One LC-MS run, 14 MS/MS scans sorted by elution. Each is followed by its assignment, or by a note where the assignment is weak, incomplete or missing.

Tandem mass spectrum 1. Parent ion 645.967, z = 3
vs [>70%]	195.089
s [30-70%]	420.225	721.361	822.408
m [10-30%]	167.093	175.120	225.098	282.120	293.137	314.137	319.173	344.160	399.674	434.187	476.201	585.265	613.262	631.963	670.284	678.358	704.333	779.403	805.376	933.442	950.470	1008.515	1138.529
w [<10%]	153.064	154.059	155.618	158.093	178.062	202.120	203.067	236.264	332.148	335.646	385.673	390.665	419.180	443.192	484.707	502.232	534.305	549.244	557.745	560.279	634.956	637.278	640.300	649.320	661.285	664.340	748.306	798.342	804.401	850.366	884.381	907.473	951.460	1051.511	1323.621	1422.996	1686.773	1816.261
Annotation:
y1-NH3 158.09
a2 167.09
y1 175.12
b2 195.09
int. HS 225.10
int. GHS 282.12
b3-H2O 314.14
y3 319.17
b3 332.15
b7²⁺ 335.65
b8-H2O²⁺ 390.67
b8²⁺ 399.67
b4 419.18
y4 420.23
b9-H2O²⁺ 434.19
b9²⁺ 443.19
b5 476.20
b10-H2O²⁺ 484.71
b11²⁺ 557.75
y5-NH3 560.28
a6 585.27
b6 613.26
y6 664.34
b7 670.28
y7-NH3 704.33
y7 721.36
b8 798.34
y8-H2O 804.40
y8-NH3 805.38
y8 822.41
y9-NH3 933.44
y9 950.47
y10 1051.51
y13 1323.62
ID: HGHSGHGQSTQTGSR[Deamidated]TSGR (confidence 90%)

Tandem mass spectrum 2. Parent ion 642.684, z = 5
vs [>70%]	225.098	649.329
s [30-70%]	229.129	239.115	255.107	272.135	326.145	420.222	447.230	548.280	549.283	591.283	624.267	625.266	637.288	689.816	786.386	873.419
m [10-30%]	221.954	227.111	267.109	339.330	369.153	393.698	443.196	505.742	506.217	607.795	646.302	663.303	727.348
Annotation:
int. HS 225.10
int. HT 239.12
int. HE 267.11
int. SHT 326.15
int. SSGH 369.15
y7²⁺ 393.70
y4 447.23
y9²⁺ 505.74
y5 548.28
y5+i 549.28
b11²⁺ 624.27
y12-H2O²⁺ 637.29
y12²⁺ 646.30
y6 649.33
y13²⁺ 689.82
y7 786.39
y8 873.42
ID: GGRQ[Deamidated]GYHHEHSVDSSGHSGSHHSHTTSQGR picked at isotope +2 (confidence 65%); or GGRQGYHHEHSVDSSGHSGSHHSHTTSQGR picked at isotope +3 (confidence 25%)
Deamidation and a 13C precursor both add about 1 Da.

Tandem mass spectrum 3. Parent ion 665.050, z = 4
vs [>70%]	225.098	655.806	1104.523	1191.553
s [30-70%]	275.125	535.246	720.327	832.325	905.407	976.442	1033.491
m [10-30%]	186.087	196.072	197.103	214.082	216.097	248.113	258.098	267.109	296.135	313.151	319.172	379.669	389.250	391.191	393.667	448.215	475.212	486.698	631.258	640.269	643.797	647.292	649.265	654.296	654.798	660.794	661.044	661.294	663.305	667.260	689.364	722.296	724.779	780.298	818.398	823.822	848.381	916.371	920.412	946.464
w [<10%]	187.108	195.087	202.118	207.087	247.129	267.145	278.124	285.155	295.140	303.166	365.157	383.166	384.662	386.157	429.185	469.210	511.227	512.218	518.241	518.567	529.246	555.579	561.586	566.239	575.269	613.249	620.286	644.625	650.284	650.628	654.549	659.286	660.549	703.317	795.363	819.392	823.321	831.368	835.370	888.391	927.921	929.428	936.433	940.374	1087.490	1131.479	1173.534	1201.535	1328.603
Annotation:
int. GQ 186.09
int. SH-CO 197.10
int. SH-H2O 207.09
y4-NH3²⁺ 216.10
int. SH 225.10
a2 247.13
int. HE 267.11
b2 275.13
int. SHA-H2O 278.12
int. SHA 296.14
y3 319.17
int. ASSH 383.17
b7-H2O²⁺ 384.66
b3-H2O 386.16
b7²⁺ 393.67
b8²⁺ 429.19
y4 448.22
b9²⁺ 486.70
b14³⁺ 518.57
y5 535.25
b6-H2O 631.26
b6 649.27
precursor-H2O⁴⁺ 660.55
precursor-NH3⁴⁺ 660.79
precursor-NH3⁴⁺+i 661.04
precursor-NH3⁴⁺+2i 661.29
y6 663.31
y7 720.33
y8 848.38
y9 905.41
y18-NH3²⁺ 927.92
y18²⁺ 936.43
y10 976.44
y13 1328.60
ID: HHEASSHADISR[Deamidated]HSQAGQGQSEGSR (confidence 85%)

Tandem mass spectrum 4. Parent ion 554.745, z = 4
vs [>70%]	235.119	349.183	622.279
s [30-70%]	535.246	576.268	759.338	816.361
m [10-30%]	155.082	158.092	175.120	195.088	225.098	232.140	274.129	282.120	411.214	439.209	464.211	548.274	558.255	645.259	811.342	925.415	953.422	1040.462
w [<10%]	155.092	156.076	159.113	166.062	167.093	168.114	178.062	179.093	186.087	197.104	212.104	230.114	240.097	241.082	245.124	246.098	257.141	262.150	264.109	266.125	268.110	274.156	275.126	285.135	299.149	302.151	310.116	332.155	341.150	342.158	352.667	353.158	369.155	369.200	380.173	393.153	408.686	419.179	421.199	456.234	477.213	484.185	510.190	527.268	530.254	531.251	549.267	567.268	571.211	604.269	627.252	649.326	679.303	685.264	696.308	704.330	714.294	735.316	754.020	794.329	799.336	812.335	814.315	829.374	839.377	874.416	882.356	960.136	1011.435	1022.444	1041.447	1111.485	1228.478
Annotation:
int. PG 155.08
y1-NH3 158.09
int. HG-CO 167.09
y1 175.12
int. HG 195.09
int. SH-CO 197.10
int. SH 225.10
b2 235.12
y2-NH3 245.12
int. FH-CO 257.14
y2 262.15
int. SHG-H2O 264.11
int. HQ 266.13
b3-H2O 274.13
int. SHG 282.12
int. FH 285.14
int. PGF 302.15
y3-NH3 332.16
int. GFH 342.16
y3 349.18
b6²⁺ 352.67
int. ASHG 353.16
y7²⁺ 380.17
y8²⁺ 408.69
a4 411.21
int. SHGH 419.18
b4-H2O 421.20
b4 439.21
y4 464.21
y9²⁺ 477.21
int. HQED 510.19
y5 535.25
a5 548.27
b5-H2O 558.26
int. PGFHQ 567.27
b5 576.27
y6-H2O 604.27
y6 622.28
int. PGFHQE 696.31
b6 704.33
y7 759.34
y8-NH3 799.34
y8 816.36
y9 953.42
y10-H2O 1022.44
y11 1111.49
ID: HPGFHQEDRASHGHSADSSR picked at isotope +1 (confidence 45%); or HPGFHQ[Deamidated]EDRASHGHSADSSR (confidence 45%)
Deamidation and a 13C precursor both add about 1 Da.

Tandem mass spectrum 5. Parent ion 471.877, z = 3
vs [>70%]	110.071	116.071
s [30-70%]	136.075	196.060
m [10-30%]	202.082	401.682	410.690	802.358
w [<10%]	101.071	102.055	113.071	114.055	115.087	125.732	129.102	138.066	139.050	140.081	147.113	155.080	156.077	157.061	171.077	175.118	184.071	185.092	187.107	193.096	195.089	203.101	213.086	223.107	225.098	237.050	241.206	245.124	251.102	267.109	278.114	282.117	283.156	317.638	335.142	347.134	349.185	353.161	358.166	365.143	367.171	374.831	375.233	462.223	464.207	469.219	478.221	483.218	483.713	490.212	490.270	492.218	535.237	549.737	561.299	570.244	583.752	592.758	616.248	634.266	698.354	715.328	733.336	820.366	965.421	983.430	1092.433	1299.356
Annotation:
Q immonium 101.07
H immonium 110.07
y1 116.07
Y immonium 136.08
int. NS-H2O 184.07
int. SV 187.11
int. HG 195.09
int. NS 202.08
y2-NH3 213.09
int. SY-CO 223.11
b2 225.10
int. SY 251.10
int. YN 278.11
int. HGS 282.12
b6²⁺ 317.64
b3-H2O 335.14
int. SYN-H2O 347.13
b3 353.16
b7-H2O²⁺ 358.17
int. SYN 365.14
b7²⁺ 367.17
b8-H2O²⁺ 401.68
b8²⁺ 410.69
a4 462.22
b9-H2O²⁺ 483.22
b9-NH3²⁺ 483.71
b4 490.21
b9²⁺ 492.22
b11-H2O²⁺ 583.75
b11²⁺ 592.76
b6-H2O 616.25
b6 634.27
b7-H2O 715.33
b7 733.34
b8-H2O 802.36
b8 820.37
b9-H2O 965.42
b9 983.43
ID: HSQHGSVSYNSNP (confidence 99%)
Peptide ends: one end was not made by the enzyme

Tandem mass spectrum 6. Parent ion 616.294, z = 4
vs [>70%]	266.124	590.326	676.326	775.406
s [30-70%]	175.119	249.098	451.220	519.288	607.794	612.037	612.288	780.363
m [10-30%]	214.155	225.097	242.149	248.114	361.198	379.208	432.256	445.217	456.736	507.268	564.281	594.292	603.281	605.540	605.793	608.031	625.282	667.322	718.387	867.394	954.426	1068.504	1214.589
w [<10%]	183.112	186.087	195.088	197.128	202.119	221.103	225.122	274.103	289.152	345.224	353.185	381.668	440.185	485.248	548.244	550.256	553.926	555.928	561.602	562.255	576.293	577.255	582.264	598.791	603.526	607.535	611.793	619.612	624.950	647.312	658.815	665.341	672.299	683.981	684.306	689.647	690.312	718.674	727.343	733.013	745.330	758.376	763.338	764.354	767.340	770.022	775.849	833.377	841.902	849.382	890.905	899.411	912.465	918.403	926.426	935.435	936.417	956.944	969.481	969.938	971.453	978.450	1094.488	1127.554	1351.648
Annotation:
y1 175.12
int. GQ 186.09
int. GH 195.09
int. QL-CO 214.16
int. HS 225.10
int. QL 242.15
b2-H2O 248.11
b2-NH3 249.10
b2 266.12
int. SAD 274.10
y3 345.22
b3-H2O 361.20
b3 379.21
y4 432.26
y14³⁺ 451.22
y9²⁺ 456.74
y10²⁺ 485.25
b4 507.27
y5 519.29
y17³⁺ 561.60
y12²⁺ 564.28
b5-H2O 576.29
b17³⁺ 582.26
y6 590.33
y13-H2O²⁺ 598.79
y13²⁺ 607.79
precursor-H2O⁴⁺ 611.79
precursor-NH3⁴⁺ 612.04
precursor-NH3⁴⁺+i 612.29
b18³⁺ 624.95
b6 665.34
y14-H2O²⁺ 667.32
y14²⁺ 676.33
y7 718.39
y22³⁺ 733.01
y8-NH3 758.38
b15-NH3²⁺ 767.34
y8 775.41
b15²⁺ 775.85
b7 780.36
y17²⁺ 841.90
b8-H2O 849.38
b8 867.39
y18-NH3²⁺ 890.91
y18²⁺ 899.41
y9 912.47
y19-NH3²⁺ 926.43
b9-H2O 936.42
b9 954.43
y10 969.48
y20-NH3²⁺ 969.94
y20²⁺ 978.45
b10-NH3 1094.49
y12 1127.55
y13 1214.59
y14 1351.65
ID: HQLQSADSSR[Deamidated]HSGTGHGQASSAVR (confidence 90%)

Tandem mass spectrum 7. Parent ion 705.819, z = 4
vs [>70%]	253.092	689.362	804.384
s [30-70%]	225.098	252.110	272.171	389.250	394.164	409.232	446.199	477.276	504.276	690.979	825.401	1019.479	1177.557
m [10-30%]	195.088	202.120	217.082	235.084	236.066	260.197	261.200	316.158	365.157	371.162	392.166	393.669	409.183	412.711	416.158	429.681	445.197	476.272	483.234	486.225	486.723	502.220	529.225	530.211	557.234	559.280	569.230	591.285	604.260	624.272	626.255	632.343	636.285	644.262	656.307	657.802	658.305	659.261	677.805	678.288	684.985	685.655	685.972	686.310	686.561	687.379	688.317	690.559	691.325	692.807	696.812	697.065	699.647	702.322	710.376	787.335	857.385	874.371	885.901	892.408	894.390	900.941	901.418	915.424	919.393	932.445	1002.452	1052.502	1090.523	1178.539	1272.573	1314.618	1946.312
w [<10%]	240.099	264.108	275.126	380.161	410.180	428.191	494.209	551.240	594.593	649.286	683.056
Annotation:
y3 389.25
b4-H2O 392.17
b7-H2O²⁺ 393.67
b7-NH3²⁺ 394.16
b4 410.18
b8-NH3²⁺ 429.68
b13³⁺ 502.22
y4 504.28
b5-H2O 529.23
b5-NH3 530.21
y5 632.34
y12-NH3²⁺ 649.29
y12²⁺ 657.80
y12²⁺+i 658.31
b6-NH3 659.26
y6 689.36
y7 804.38
y16-NH3²⁺ 885.90
y16²⁺ 894.39
y8-NH3 915.42
y8 932.45
y9-NH3 1002.45
y9 1019.48
y10 1090.52
y11 1177.56
y12 1314.62
ID: QGSHHEQARDN[Deamidated]SRHSASQDGQDTIR picked at isotope +2 (confidence 70%); or QGSHHEQ[Deamidated]ARDNSRHSASQDGQDTIR picked at isotope +2 (confidence 10%); or QGSHHEQARDNSRHSASQDGQDTIR picked at isotope +3 (confidence 5%)
Deamidation and a 13C precursor both add about 1 Da.

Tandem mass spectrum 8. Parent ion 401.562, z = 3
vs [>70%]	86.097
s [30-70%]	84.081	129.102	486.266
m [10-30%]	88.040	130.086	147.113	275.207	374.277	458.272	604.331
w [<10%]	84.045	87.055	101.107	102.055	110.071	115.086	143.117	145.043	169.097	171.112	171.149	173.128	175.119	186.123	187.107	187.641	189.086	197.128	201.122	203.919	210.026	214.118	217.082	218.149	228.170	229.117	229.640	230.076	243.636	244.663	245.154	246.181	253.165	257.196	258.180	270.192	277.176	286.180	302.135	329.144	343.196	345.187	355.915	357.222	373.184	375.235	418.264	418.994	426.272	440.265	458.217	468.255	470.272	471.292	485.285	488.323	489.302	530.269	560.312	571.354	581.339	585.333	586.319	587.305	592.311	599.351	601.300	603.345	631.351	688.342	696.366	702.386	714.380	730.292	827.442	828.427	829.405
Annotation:
E-H2O immonium 84.05
K-NH3 immonium 84.08
L/I immonium 86.10
D immonium 88.04
K immonium 101.11
E immonium 102.06
y1-H2O 129.10
y1-NH3 130.09
y1 147.11
y3²⁺ 187.64
int. SE-CO 189.09
int. ID-CO 201.12
int. SE 217.08
int. VK 228.17
int. ID 229.12
b4²⁺ 243.64
y4²⁺ 245.15
b2-NH3 253.17
y2-H2O 257.20
y2-NH3 258.18
b2 270.19
y2 275.21
int. N[Deamidated]VK 343.20
b3 357.22
int. RSE 373.18
y3 374.28
a4 458.27
b4-H2O 468.26
y4-H2O 471.29
b4 486.27
y4 489.30
a5 571.35
b5-H2O 581.34
y5-H2O 586.32
y5-NH3 587.31
b5 599.35
y5 604.33
b6-H2O 696.37
b6 714.38
b7 829.41
ID: LRSEIDN[Deamidated]VKK (confidence 99%)

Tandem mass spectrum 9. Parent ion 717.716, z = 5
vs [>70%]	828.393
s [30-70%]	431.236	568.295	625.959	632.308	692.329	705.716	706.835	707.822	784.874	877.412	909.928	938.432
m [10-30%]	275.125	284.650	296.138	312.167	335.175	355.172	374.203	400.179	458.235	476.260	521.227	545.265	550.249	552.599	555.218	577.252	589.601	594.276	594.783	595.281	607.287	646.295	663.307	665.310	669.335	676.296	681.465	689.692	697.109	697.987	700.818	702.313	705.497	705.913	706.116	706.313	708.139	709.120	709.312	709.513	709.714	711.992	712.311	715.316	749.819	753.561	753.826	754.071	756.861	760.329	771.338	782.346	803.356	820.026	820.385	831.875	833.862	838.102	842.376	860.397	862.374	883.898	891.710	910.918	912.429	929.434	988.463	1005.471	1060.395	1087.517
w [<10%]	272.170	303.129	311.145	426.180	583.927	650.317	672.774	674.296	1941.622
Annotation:
y5²⁺ 284.65
y6²⁺ 335.18
y4 431.24
y16³⁺ 552.60
y5 568.30
y11²⁺ 594.78
y11²⁺+i 595.28
y18³⁺ 625.96
y12²⁺ 663.31
y6 669.34
y33⁵⁺ 697.11
y20³⁺ 697.99
y13²⁺ 706.84
y15²⁺ 784.87
y16²⁺ 828.39
y25³⁺ 891.71
y17²⁺ 909.93
y18-H2O²⁺ 929.43
y18²⁺ 938.43
y10 1087.52
ID: TTGRRGSGHSEYSDSEGYSGVSHTHSGHTHGQAR picked at isotope +2 (confidence 90%)

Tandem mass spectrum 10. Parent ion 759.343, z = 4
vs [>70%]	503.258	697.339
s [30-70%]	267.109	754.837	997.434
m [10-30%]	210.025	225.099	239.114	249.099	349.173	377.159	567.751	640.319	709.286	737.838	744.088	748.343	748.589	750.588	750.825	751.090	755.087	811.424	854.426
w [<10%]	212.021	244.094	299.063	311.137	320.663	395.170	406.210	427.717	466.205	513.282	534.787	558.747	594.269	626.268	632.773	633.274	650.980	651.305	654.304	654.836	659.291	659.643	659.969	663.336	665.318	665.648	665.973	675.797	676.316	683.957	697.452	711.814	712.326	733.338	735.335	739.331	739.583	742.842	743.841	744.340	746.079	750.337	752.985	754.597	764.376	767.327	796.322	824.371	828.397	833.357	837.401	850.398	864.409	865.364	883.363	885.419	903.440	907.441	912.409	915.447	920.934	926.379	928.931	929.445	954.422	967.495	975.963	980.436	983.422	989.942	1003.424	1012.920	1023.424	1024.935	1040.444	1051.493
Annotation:
int. HS 225.10
a2 239.11
int. QD 244.09
b2-H2O 249.10
b2 267.11
y6²⁺ 320.66
y7²⁺ 349.17
b3-H2O 377.16
b3 395.17
y4 406.21
b4 466.21
y5 503.26
b5 594.27
y6 640.32
b12-NH3²⁺ 659.29
y19³⁺ 665.32
y19³⁺+i 665.65
y7 697.34
b6 709.29
y14-NH3²⁺ 733.34
precursor-NH3⁴⁺ 754.60
b14-NH3²⁺ 767.33
b7 796.32
b15²⁺ 833.36
b8 883.36
y17²⁺ 885.42
y18²⁺ 928.93
b19-H2O²⁺ 1024.94
ID: HEQAQDSSRHSASQ[Deamidated]DGQDTIRGHPGSSR picked at isotope +2 (confidence 60%); or HEQAQDSSRHSASQDGQ[Deamidated]DTIRGHPGSSR picked at isotope +2 (confidence 25%)

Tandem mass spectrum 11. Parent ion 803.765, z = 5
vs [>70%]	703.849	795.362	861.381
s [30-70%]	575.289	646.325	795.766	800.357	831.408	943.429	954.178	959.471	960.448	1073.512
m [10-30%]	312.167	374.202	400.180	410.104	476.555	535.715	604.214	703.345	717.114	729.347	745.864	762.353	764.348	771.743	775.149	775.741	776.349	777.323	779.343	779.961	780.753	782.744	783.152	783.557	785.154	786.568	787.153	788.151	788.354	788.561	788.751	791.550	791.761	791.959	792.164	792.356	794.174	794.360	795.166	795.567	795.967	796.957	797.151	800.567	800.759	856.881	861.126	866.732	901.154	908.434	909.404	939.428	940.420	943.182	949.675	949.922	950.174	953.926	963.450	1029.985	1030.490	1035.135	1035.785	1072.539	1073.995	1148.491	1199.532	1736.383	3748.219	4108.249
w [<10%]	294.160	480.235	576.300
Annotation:
y9²⁺ 480.24
y5 575.29
y6 646.33
y14²⁺ 745.86
y8 831.41
b17-H2O²⁺ 856.88
y24³⁺ 866.73
y17²⁺ 908.43
y9 959.47
y19²⁺ 1029.99
y19²⁺+i 1030.49
y29³⁺ 1035.14
y10 1072.54
y20²⁺ 1073.51
ID: TTGRRGSGHSESSDSEVHSWGSHTHSGHIQGQAGSQQR picked at isotope +2 (confidence 90%)

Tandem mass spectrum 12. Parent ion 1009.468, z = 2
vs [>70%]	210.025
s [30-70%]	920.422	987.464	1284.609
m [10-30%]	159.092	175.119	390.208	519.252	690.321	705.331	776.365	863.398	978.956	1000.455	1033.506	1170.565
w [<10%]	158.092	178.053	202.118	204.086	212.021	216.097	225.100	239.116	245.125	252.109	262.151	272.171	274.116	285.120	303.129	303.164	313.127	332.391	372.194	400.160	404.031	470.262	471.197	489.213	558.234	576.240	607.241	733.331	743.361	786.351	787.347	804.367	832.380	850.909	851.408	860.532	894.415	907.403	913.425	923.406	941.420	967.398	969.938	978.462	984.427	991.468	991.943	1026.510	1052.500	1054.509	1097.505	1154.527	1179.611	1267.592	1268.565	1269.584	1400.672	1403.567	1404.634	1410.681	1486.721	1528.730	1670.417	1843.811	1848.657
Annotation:
y1-NH3 158.09
W immonium 159.09
y1 175.12
int. QS 216.10
y2-NH3 245.13
y2 262.15
b2 274.12
int. SGSA 303.13
b3-H2O 313.13
y3-H2O 372.19
y3 390.21
b4-H2O 400.16
b5-H2O 471.20
b5 489.21
y4 519.25
b6-H2O 558.23
b6 576.24
y5 705.33
y6 776.37
y7 863.40
y8 920.42
b9-NH3 967.40
b9 984.43
precursor-NH3²⁺ 1000.46
y9 1033.51
b10 1097.51
b11 1154.53
y10 1170.57
y11-H2O 1267.59
y11-NH3 1268.57
y13 1528.73
ID: WSGSASRN[Deamidated]HLGSAWEQSR picked at isotope +1 (confidence 90%)

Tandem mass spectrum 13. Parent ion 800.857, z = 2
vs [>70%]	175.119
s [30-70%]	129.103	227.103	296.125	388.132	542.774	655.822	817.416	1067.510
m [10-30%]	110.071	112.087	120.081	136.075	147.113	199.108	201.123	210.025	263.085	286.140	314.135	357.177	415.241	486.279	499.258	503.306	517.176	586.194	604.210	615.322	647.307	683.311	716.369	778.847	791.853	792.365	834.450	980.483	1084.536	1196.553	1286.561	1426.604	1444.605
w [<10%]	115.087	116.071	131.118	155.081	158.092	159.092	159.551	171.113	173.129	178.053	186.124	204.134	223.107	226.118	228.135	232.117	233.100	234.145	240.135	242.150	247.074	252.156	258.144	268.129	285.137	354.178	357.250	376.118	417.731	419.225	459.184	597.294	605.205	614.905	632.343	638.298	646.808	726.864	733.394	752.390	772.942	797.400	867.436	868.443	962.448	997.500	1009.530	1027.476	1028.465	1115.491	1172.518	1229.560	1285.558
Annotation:
R-NH3 immonium 112.09
F immonium 120.08
Y immonium 136.08
y1-NH3 158.09
y1 175.12
int. PE-CO 199.11
int. PE 227.10
a2 263.09
int. PES-H2O 296.13
int. PES 314.14
b3 388.13
y3-NH3 415.24
y7²⁺ 417.73
y4-NH3 486.28
y8²⁺ 499.26
y4 503.31
b4 517.18
y9²⁺ 542.77
b5-H2O 586.19
b5 604.21
y5-NH3 615.32
y5 632.34
y11-H2O²⁺ 646.81
y11-NH3²⁺ 647.31
y11²⁺ 655.82
y6-NH3 716.37
y6 733.39
precursor-H2O²⁺ 791.85
y7-NH3 817.42
y7 834.45
y8-NH3 980.48
y8 997.50
y9-NH3 1067.51
y9 1084.54
y10-NH3 1196.55
b12 1426.60
ID: C[Pyro-carbamidomethyl]FPESYTTEATRR (confidence 75%)

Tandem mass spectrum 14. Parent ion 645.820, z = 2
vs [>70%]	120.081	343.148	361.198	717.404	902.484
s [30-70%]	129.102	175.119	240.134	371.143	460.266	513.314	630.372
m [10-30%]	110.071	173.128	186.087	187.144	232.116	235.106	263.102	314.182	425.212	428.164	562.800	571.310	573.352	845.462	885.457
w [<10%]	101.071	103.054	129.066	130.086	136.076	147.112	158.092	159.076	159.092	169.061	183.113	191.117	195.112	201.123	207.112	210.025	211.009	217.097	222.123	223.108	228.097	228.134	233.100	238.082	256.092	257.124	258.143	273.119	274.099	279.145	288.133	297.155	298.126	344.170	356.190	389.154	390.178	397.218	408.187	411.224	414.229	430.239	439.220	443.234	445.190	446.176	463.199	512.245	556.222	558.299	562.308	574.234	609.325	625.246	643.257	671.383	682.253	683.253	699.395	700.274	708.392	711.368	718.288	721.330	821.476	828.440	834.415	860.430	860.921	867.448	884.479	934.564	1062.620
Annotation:
Q immonium 101.07
y1-NH3 158.09
y1 175.12
y3-NH3 443.23
y3 460.27
b5-H2O 556.22
y4 573.35
b5 574.23
y5 630.37
b6-H2O 643.26
y6-H2O 699.40
b7-H2O 700.27
y6 717.40
b7 718.29
ID: EDLESSGLQR[Deamidated]R (confidence 85%)

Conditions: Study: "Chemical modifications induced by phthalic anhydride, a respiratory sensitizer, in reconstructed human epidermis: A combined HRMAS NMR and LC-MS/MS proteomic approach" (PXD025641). The sample was taken from Homo sapiens. The study examines how the respiratory sensitizer phthalic anhydride chemically modifies proteins in a reconstructed human epidermis model. Epidermis samples topically exposed to 13C-labelled phthalic anhydride were analysed by shotgun proteomics to find haptenated residues, alongside a control sample. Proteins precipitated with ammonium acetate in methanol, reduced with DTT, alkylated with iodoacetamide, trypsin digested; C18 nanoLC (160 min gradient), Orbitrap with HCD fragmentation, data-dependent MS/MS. The sample: material: reconstructed human epidermis; treatment: phthalic anhydride (13C). Peptides were produced with trypsin as the protease. Measured on Q Exactive HF.